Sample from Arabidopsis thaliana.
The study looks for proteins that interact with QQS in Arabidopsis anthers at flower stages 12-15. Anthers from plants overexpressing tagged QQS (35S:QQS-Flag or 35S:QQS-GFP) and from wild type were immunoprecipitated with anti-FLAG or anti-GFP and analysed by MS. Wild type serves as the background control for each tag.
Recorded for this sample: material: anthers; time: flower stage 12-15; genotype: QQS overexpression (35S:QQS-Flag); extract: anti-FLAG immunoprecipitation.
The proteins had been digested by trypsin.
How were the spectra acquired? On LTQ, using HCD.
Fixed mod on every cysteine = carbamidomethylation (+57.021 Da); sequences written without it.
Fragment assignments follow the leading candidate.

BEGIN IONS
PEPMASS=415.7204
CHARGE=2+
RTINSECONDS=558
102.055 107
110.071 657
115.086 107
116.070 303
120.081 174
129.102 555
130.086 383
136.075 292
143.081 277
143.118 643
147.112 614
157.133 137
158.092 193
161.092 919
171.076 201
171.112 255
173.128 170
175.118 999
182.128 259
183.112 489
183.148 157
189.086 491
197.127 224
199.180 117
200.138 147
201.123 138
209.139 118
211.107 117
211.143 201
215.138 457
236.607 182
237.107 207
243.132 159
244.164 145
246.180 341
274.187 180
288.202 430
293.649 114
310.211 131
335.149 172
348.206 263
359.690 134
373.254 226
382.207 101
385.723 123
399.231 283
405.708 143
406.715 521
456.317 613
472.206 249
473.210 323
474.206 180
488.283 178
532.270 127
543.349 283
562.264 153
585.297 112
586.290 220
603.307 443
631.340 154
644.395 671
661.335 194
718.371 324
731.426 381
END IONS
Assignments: 175.118 y1; 274.187 y2; 373.254 y3; 488.283 y4; 603.307 y5; 158.092 y1-NH3; 585.297 y5-H2O; 211.107 b2-NH3; 200.138 a2; 406.715 precursor-H2O++
Shortlist: {"QVDDVVR": "99%"}
Formula: C34H59N11O13
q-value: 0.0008
Residues the ladder does not order: Q1-V2